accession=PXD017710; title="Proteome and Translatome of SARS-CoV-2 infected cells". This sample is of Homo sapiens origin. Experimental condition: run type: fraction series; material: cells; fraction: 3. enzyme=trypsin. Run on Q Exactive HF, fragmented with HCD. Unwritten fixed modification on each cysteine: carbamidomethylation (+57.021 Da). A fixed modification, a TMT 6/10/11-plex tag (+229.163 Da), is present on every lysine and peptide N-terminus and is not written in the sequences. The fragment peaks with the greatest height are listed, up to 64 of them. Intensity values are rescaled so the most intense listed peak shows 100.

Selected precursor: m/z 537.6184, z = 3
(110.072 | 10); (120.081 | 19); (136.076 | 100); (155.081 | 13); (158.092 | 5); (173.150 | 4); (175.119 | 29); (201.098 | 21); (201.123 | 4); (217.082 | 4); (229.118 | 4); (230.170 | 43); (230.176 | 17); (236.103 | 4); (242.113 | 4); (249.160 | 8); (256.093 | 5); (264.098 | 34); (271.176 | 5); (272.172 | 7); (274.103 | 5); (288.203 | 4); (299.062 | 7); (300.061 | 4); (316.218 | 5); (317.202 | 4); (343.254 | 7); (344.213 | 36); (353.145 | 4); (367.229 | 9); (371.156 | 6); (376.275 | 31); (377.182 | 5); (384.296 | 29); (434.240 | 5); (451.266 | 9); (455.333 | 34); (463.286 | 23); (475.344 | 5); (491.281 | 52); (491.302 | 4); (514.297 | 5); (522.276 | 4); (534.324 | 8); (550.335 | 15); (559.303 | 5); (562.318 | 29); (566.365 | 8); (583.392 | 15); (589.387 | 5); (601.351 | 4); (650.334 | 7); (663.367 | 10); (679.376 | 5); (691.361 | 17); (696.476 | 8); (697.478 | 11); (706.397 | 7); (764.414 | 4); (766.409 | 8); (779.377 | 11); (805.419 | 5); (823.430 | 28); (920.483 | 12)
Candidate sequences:
  NFAEPGSEVYLR: 99%
Elemental formula: C70[13C]4H112N17[15N]O22
Theoretical neutral mass: 1609.8303 Da
Mass error: +1.9 ppm
Backbone bonds with an ion: 11 of 11
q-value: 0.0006
Protein: Glycogen debranching enzyme (AGL, P35573)
Residues: 470-481
Neutral mass: 1609.833 Da
Annotation:
(110.072 | 10) [unknown]; (120.081 | 19) [imm(F)]; (136.076 | 100) [imm(Y)]; (155.081 | 13) [internal PG]; (158.092 | 5) [y1-17]; (173.150 | 4) [unknown]; (175.119 | 29) [y1]; (201.098 | 21) [unknown]; (201.123 | 4) [internal EV-28]; (217.082 | 4) [internal SE]; (229.118 | 4) [internal EV]; (230.170 | 43) [cleaved tag]; (230.176 | 17) [unknown]; (236.103 | 4) [unknown]; (242.113 | 4) [internal PGS]; (249.160 | 8) [unknown]; (256.093 | 5) [internal GSE-18]; (264.098 | 34) [unknown]; (271.176 | 5) [y2-17]; (272.172 | 7) [unknown]; (274.103 | 5) [internal GSE]; (288.203 | 4) [y2]; (299.062 | 7) [unknown]; (300.061 | 4) [unknown]; (316.218 | 5) [a1]; (317.202 | 4) [unknown]; (343.254 | 7) [unknown]; (344.213 | 36) [b1]; (353.145 | 4) [unknown]; (367.229 | 9) [unknown]; (371.156 | 6) [internal EPGS]; (376.275 | 31) [unknown]; (377.182 | 5) [unknown]; (384.296 | 29) [unknown]; (434.240 | 5) [y3-17]; (451.266 | 9) [y3]; (455.333 | 34) [unknown]; (463.286 | 23) [a2]; (475.344 | 5) [unknown]; (491.281 | 52) [b2]; (491.302 | 4) [unknown]; (514.297 | 5) [unknown]; (522.276 | 4) [unknown]; (534.324 | 8) [a3]; (550.335 | 15) [y4]; (559.303 | 5) [unknown]; (562.318 | 29) [b3]; (566.365 | 8) [unknown]; (583.392 | 15) [unknown]; (589.387 | 5) [unknown]; (601.351 | 4) [unknown]; (650.334 | 7) [unknown]; (663.367 | 10) [a4]; (679.376 | 5) [y5]; (691.361 | 17) [b4]; (696.476 | 8) [unknown]; (697.478 | 11) [unknown]; (706.397 | 7) [unknown]; (764.414 | 4) [unknown]; (766.409 | 8) [y6]; (779.377 | 11) [unknown]; (805.419 | 5) [y7-18]; (823.430 | 28) [y7]; (920.483 | 12) [y8]